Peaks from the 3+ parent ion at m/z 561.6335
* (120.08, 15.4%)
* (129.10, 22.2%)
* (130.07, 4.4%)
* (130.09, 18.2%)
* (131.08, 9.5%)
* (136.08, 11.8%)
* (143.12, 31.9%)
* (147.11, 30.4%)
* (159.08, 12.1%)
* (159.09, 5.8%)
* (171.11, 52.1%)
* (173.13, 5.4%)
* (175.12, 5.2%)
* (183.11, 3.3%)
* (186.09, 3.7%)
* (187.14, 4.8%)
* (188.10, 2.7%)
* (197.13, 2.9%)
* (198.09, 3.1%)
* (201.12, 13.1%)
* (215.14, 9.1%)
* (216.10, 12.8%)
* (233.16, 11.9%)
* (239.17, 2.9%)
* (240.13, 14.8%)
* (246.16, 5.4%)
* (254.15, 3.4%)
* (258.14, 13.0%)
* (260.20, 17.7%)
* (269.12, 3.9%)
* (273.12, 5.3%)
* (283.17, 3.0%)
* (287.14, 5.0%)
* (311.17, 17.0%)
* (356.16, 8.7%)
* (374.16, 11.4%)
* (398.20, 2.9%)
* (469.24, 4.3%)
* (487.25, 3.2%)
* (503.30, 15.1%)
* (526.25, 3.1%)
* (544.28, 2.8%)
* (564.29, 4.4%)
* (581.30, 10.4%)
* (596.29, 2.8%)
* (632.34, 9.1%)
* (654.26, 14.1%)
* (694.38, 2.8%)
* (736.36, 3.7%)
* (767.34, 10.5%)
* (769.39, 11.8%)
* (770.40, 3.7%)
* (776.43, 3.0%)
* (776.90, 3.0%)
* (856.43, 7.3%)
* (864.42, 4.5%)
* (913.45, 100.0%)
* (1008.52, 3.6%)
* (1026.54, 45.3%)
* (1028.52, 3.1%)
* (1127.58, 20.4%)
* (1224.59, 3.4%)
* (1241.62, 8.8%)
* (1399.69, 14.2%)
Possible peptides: {"IGLSANTLGSHEGWIK": 0.99}
Chemical formula: C75H119N21O23
Precursor mass error: -0.1 ppm
Protein match: Thioredoxin domain-containing protein (BJF96_g930, A0A2J8EDF3)
Measured neutral mass: 1681.879 Da
Order not shown by the fragments: I1-G2, S4-A5, S10-H11, G13-W14
Identified fragments: 129.10 = y1-H2O, 130.09 = y1-NH3, 131.08 = SA-CO internal, 143.12 = a2, 147.11 = y1, 159.08 = SA internal, 159.09 = imm(W), 171.11 = b2, 173.13 = LS-CO internal, 183.11 = LS-H2O internal, 186.09 = AN internal, 187.14 = TL-CO internal, 188.10 = NT-CO internal, 197.13 = TL-H2O internal, 198.09 = NT-H2O internal, 201.12 = LS internal, 215.14 = TL internal, 216.10 = NT internal, 240.13 = GLS-H2O internal, 258.14 = GLS internal, 260.20 = y2, 269.12 = ANT-H2O internal, 273.12 = SAN internal, 287.14 = ANT internal, 374.16 = SANT internal, 503.30 = y4, 564.29 = y10^2, 632.34 = y5, 776.90 = y15-NH3^2, 856.43 = y7, 913.45 = y8, 1008.52 = y9-H2O, 1026.54 = y9, 1127.58 = y10, 1224.59 = y11-NH3, 1241.62 = y11, 1399.69 = y13

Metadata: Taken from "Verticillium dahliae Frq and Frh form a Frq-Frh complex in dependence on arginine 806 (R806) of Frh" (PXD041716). Species sampled: Verticillium dahliae JR2. Experimental condition: strain: JR2; material: mycelium; medium: simulated xylem medium; time: 2 days; extract: GFP pull-down eluate. The protein sample was treated with trypsin for digestion. These spectra were measured on Q Exactive HF. Peaks come from MaxQuant's processed lists, in which most multiply charged fragments are given as 1+.